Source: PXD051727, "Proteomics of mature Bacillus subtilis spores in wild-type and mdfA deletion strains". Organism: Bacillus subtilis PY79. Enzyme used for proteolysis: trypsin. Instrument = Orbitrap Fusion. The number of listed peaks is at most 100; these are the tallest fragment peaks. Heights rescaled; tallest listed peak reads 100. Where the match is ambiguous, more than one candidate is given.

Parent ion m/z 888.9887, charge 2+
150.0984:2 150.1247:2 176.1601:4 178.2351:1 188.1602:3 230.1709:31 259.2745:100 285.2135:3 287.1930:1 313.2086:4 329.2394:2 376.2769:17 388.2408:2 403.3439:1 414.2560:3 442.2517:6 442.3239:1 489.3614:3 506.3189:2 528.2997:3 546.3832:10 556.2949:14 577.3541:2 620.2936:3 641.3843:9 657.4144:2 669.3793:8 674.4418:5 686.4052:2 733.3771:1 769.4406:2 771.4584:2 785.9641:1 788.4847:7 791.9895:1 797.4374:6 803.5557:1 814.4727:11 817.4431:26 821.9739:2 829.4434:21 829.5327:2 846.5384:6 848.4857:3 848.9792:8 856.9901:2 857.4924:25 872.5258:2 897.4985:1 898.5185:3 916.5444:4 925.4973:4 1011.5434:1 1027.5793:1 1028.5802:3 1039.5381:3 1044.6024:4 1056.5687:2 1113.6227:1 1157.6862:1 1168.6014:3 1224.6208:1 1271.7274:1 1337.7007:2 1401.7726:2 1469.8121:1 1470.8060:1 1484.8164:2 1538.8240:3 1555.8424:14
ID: [TMT6plex]-M[Oxidation]ENIQQNQGLK[TMT6plex]
Reliability: 0.90
Explained intensity: 32% | Source protein: Uncharacterized aminotransferase YhxA (yhxA, P33189) | Species: Bacillus subtilis | Observed mass: 1775.963 Da | Residues the ladder does not order: M1-E2
Annotated peaks: 376.2769: y1 | 489.3614: y2 | 546.3832: y3 | 674.4418: y4 | 788.4847: y5 | 916.5444: y6 | 1044.6024: y7 | 1157.6862: y8 | 1271.7274: y9 | 620.2936: b3 | 733.3771: b4 | 657.4144: y4-17 | 771.4584: y5-17 | 1027.5793: y7-17 | 442.2517: b2-64 | 556.2949: b3-64 | 669.3793: b4-64 | 797.4374: b5-64 | 925.4973: b6-64 | 1039.5381: b7-64 | 1224.6208: b9-64 | 1337.7007: b10-64 | 856.9901: precursor-64(2+) | 230.1709: whole tag